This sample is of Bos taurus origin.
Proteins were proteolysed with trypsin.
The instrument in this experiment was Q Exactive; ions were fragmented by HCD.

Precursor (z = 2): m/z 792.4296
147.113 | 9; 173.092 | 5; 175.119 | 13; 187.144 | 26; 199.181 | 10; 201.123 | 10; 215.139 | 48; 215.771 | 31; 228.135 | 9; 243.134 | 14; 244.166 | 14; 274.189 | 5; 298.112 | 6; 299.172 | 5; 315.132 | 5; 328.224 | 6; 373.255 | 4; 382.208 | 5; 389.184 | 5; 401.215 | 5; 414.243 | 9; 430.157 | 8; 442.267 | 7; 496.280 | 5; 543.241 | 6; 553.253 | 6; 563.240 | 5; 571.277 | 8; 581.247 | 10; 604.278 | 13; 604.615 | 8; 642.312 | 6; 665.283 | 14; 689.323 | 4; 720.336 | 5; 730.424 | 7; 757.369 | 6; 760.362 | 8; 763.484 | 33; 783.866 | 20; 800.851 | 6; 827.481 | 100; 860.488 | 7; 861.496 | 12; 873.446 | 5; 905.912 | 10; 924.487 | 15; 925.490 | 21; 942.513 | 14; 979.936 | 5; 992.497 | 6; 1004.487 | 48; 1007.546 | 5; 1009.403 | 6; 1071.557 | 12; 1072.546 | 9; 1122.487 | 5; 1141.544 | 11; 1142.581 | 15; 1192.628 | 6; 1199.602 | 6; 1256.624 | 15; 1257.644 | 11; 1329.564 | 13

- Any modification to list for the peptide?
  Yes, it bears oxidation on M10.

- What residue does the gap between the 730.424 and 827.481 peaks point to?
  The difference is 97.057, which corresponds to proline (P), residue mass 97.053.

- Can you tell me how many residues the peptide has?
  Residue count: 14.

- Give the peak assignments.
  175.119: y1, 187.144: a2, 215.139: b2, 228.135: internal-IN, 274.189: y2, 299.172: internal-INA, 315.132: internal-NAE, 328.224: b3, 373.255: y3, 414.243: y7^2+, 430.157: internal-NAED, 442.267: b4, 496.280: b5-NH3, 730.424: y6, 757.369: b7, 763.484: y7-CH4SO, 827.481: y7, 924.487: y8-H2O, 925.490: y8-NH3, 942.513: y8, 1007.546: y9-CH4SO, 1071.557: y9, 1142.581: y10, 1192.628: y11-CH4SO, 1256.624: y11

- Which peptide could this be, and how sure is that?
  1. TLINAEDPPM(+15.99)IVVR (99%)
Apparently also in the isolation window: EWQHPDLFMPER [z=2] - 401.215: y3, 581.247: b4, 1004.487: y8, 1141.544: y9